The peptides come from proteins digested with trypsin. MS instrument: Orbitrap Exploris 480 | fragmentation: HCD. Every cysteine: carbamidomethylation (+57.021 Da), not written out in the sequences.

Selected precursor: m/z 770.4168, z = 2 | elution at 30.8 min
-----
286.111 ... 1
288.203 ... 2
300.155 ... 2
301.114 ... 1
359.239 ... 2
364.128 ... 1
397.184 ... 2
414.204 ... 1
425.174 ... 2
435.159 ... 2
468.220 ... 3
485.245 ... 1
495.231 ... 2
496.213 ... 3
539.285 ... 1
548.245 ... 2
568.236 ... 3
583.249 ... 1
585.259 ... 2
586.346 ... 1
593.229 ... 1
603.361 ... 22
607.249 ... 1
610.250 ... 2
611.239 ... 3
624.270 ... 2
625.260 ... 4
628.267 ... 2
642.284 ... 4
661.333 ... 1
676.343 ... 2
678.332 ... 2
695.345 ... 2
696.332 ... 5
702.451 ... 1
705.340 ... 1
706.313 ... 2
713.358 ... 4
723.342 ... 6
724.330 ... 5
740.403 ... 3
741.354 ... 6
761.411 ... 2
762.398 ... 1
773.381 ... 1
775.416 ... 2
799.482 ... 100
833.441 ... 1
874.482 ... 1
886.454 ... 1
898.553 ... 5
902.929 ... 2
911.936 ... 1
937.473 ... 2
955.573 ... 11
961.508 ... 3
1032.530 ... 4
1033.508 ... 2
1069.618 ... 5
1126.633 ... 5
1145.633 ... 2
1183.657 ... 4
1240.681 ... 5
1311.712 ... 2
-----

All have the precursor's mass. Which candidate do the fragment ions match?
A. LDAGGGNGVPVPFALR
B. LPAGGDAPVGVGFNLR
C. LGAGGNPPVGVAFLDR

Candidate A. Match counts for b and y ions: 16 for A, 1 for B and 0 for C.

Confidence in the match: confident
Labelled peaks:
ion	m/z
y_2	288.203
b_3	300.155
int DAGG	301.114
y_3	359.239
b_7-NH3	568.236
b_7	585.259
y_5	603.361
b_8-H2O	624.270
b_8-NH3	625.260
b_8	642.284
a_9	713.358
b_9-H2O	723.342
b_9-NH3	724.330
b_9	741.354
precursor-H2O++	761.411
y_7	799.482
y_8	898.553
b_11	937.473
y_9	955.573
y_10	1069.618
y_11	1126.633
y_12	1183.657
y_13	1240.681
y_14	1311.712
Further peaks fit a co-eluting peptide: QHDALLGAEDPKLSEM(+15.99)ALLASVVHTYQK (4+), giving y_4 539.285, y_5 676.343, y_7 874.482, y_8 961.508, y_10 1145.633